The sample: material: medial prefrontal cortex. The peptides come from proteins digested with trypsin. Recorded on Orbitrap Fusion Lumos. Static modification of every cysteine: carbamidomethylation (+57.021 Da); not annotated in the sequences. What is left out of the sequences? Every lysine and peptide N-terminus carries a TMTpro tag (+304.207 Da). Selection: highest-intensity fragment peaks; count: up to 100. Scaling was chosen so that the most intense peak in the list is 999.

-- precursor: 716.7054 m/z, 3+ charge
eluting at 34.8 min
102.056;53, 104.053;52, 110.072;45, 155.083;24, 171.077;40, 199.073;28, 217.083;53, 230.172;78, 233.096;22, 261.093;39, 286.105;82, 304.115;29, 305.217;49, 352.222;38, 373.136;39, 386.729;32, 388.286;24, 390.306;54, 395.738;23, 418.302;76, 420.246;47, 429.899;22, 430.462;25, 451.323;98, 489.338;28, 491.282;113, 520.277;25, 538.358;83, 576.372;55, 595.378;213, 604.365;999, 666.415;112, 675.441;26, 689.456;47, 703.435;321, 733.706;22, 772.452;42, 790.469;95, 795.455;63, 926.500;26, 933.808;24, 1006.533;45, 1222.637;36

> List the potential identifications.
DALVSTDSEMEAGSK, 0.99

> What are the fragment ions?
102.056 is Imm-E; 104.053 is Imm-M; 199.073 is int. TD-H2O; 217.083 is int. TD; 233.096 is int. EM-CO; 261.093 is int. EM; 286.105 is int. STD-H2O; 304.115 is int. STD; 305.217 is intact tag; 420.246 is b1; 451.323 is y1; 491.282 is b2; 538.358 is y2; 576.372 is a3; 595.378 is y3; 604.365 is b3; 666.415 is y4; 675.441 is a4; 703.435 is b4; 772.452 is b5-H2O; 790.469 is b5; 795.455 is y5; 926.500 is y6

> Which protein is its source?
Rho GTPase-activating protein 25 (Arhgap25, Q8BYW1), residues 530 to 544.

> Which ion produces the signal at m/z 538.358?
The ion y2 gives the peak at m/z 538.358; it corresponds to the last 2 residues (SK), charge 1+.

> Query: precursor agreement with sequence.
The calculated m/z comes out at 716.7044, for an error of +1.4 ppm.